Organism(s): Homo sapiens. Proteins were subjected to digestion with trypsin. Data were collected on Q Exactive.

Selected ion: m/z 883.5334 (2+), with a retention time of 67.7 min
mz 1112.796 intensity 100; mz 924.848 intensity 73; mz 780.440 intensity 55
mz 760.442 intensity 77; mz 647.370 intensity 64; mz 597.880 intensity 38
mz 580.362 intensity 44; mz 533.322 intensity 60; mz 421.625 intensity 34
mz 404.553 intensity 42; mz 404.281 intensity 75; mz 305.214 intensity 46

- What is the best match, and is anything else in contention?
  [+304.2071]-VENLLLEAEK[+304.2071] (prob. 0.99)

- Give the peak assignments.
  305.214 (tag ion), 404.281 (b1), 533.322 (b2), 580.362 (y2), 647.370 (b3), 760.442 (b4), 780.440 (y4)

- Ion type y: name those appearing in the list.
  y2 and y4.

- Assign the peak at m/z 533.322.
  m/z 533.322 is labelled b2, which refers to the first 2 residues (VE), charge 1+.